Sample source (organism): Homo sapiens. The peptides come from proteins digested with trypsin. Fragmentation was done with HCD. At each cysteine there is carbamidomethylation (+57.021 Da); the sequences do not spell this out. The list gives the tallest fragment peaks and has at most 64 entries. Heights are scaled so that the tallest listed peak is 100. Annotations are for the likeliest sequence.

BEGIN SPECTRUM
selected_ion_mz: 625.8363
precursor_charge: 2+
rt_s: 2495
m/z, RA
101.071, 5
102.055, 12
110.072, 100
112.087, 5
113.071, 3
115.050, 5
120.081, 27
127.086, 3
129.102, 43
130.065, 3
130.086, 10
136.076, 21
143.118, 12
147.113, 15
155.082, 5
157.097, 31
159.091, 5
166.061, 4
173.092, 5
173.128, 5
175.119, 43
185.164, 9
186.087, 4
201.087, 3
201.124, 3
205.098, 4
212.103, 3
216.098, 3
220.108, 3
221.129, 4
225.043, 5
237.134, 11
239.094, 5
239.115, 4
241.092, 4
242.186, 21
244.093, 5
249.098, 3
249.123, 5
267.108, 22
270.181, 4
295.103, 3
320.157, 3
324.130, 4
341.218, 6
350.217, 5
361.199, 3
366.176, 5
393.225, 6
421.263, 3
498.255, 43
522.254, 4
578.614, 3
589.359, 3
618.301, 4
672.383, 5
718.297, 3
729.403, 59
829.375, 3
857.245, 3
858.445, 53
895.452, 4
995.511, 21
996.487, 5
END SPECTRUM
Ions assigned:
* 102.055 = imm E
* 110.072 = imm H
* 112.087 = imm R-NH3
* 127.086 = internal GP-CO
* 129.102 = a1
* 155.082 = internal GP
* 157.097 = b1
* 159.091 = imm W
* 175.119 = y1
* 237.134 = internal VH
* 239.115 = internal HE-CO
* 249.098 = internal HE-H2O
* 267.108 = internal HE
* 324.130 = internal HEG
* 361.199 = y2
* 366.176 = internal VHE
* 393.225 = b3
* 498.255 = y8++
* 672.383 = y5
* 729.403 = y6
* 858.445 = y7
* 995.511 = y8
Peptide call: [Carbamyl]-LVHEGPLTWR
Est. probability: 99%
Mods: carbamylation on the N-terminus | Elemental formula: C57H87N17O15 | Cleavages seen: 7 of 9 | From protein: Rho guanine nucleotide exchange factor 1 (ARHGEF1, Q92888) | Observed mass: 1249.658 Da | Order not shown by the fragments: P6-T8